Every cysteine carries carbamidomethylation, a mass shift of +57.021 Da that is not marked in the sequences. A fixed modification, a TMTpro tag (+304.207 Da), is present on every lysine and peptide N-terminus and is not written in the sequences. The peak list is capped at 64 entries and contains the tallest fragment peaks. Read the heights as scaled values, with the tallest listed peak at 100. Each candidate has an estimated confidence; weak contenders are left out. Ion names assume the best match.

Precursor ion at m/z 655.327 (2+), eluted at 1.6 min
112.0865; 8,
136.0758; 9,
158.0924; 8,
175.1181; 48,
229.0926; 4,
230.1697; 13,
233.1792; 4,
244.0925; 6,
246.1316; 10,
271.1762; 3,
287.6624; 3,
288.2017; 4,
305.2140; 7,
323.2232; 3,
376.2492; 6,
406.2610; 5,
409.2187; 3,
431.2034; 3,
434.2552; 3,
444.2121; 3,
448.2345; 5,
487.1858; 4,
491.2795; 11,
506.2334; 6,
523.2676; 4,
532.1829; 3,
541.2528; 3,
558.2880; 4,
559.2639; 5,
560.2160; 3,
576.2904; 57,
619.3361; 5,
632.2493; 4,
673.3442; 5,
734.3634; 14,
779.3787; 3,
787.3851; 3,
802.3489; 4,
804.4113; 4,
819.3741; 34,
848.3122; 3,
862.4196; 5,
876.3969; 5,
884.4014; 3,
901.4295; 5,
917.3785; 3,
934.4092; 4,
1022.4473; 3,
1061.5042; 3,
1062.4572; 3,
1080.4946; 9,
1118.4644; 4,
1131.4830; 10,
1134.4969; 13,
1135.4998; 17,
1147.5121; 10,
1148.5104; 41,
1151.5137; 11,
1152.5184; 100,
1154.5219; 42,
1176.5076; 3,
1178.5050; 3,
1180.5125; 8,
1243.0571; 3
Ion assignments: 175.1181 [y1 +R]; 288.2017 [y2 +I]; 448.2345 [y3 +C]; 576.2904 [y4 +Q]; 819.3741 [y6 +QD]; 934.4092 [y7 +D]; 376.2492 [b1 +A]; 491.2795 [b2 +D]; 619.3361 [b3 +Q]; 734.3634 [b4 +D]; 862.4196 [b5 +Q]; 1022.4473 [b6 +C]; 158.0924 [y1-NH3]; 271.1762 [y2-NH3]; 431.2034 [y3-NH3]; 559.2639 [y4-NH3]; 802.3489 [y6-NH3]; 917.3785 [y7-NH3]; 532.1829 [internal QDQC]; 112.0865 [immonium R-NH3]; 305.2140 [tag ion]
Likeliest peptide: ADQDQCIR (secure, 99%)
PTMs: only the fixed ones; Formula: C46[13C]7H89N15[15N]2O19S; From protein: Haptoglobin (HP, P00738); Species: Homo sapiens; Termini: one end was not made by the enzyme

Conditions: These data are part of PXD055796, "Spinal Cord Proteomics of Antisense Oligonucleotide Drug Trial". Biological source: Homo sapiens. Recorded for this sample: run type: fraction series; material: spinal cord tissue; extract: high-pH reversed-phase peptide fraction; fraction: 25. The peptides come from proteins digested with trypsin. Acquired on Orbitrap Astral with HCD.